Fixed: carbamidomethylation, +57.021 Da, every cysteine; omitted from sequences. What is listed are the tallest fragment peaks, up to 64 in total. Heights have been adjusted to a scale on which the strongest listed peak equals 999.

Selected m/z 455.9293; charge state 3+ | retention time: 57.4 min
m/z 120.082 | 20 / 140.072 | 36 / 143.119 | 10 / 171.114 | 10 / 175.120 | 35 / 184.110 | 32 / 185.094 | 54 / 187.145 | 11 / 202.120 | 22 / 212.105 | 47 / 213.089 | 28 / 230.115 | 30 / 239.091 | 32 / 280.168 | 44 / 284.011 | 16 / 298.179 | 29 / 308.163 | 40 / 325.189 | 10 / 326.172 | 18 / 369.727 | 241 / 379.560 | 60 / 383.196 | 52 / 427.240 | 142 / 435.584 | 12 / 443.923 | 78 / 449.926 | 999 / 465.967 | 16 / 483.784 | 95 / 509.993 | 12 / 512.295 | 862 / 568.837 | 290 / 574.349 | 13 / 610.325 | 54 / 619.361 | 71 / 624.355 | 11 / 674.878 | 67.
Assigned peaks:
| m/z | ion |
|---|---|
| 175.12 | y1 +R |
| 369.73 | y5^2+ |
| 427.24 | y6^2+ +D |
| 483.78 | y7^2+ +L |
| 512.30 | y8^2+ +G |
| 568.84 | y9^2+ +I |
| 379.56 | y9^3+ |
| 619.36 | y10^2+ +T |
| 230.12 | b2 +QT |
| 574.35 | y4-17 |
| 212.11 | b2-18 |
| 213.09 | b2-17 |
| 325.19 | b3-18 |
| 326.17 | b3-17 |
| 383.20 | b4-17 |
| 610.33 | b6-18 |
| 202.12 | a2 |
| 449.93 | precursor-18^3+ |
| 143.12 | int(IG-28) |
| 171.11 | int(IG) |
| 120.08 | immonium F |
Assignment: QTIGLDFFLRR
Match confidence: almost certain
Monoisotopic mass: 1364.7565 Da; Mass error: +7.0 ppm; Matched intensity: 86%; Protein match: Ras-related protein Rab-28 (RAB28, P51157); Measured neutral mass: 1364.766 Da

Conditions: Sampled organism(s): Homo sapiens. The peptides come from proteins digested with trypsin. MS2 fragmentation method: HCD.